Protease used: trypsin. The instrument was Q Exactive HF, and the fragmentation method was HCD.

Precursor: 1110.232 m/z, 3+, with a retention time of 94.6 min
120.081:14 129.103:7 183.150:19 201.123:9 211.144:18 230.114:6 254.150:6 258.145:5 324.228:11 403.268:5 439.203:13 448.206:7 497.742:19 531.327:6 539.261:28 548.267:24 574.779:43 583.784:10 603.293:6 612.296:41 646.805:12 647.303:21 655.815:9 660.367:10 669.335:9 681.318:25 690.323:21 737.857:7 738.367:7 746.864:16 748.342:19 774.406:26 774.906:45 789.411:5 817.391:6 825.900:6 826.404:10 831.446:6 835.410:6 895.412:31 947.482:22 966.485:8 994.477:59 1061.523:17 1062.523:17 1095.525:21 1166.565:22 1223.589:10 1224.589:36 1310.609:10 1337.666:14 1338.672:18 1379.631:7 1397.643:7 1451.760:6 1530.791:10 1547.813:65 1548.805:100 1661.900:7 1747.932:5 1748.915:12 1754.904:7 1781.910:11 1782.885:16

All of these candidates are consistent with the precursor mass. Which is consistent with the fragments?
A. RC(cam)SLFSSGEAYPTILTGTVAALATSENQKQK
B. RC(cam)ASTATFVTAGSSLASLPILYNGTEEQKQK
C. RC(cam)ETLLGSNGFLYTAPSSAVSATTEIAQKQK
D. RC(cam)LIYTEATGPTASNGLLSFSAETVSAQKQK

B: RC(cam)ASTATFVTAGSSLASLPILYNGTEEQKQK. For the b and y ions, the match counts are 5 for A, 28 for B, 4 for C and 2 for D.

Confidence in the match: confident
Ion assignments:
403.268 y3
531.327 y4
660.367 y5
789.411 y6
947.482 y8
1061.523 y9
1224.589 y10
1337.666 y11
669.335 y11++
1547.813 y13
774.406 y13++
1747.932 y15
647.303 b6
748.342 b7
895.412 b8
448.206 b8++
994.477 b9
497.742 b9++
1095.525 b10
548.267 b10++
1166.565 b11
583.784 b11++
1223.589 b12
612.296 b12++
1310.609 b13
655.815 b13++
1397.643 b14
1781.910 b18
129.103 y1-H2O
258.145 y2-NH3
1530.791 y13-NH3
439.203 b8-H2O++
539.261 b10-H2O++
574.779 b11-H2O++
603.293 b12-H2O++
646.805 b13-H2O++
1379.631 b14-H2O
690.323 b14-H2O++
746.864 b15-H2O++
825.900 b17-H2O++
966.485 a9
183.150 LP-CO internal
201.123 VT internal
211.144 LP internal
230.114 TAG internal
324.228 LPI internal
120.081 F immonium
774.906 y13++ isotope
826.404 b17-H2O++ isotope
1062.523 y9 isotope
1338.672 y11 isotope
1548.805 y13 isotope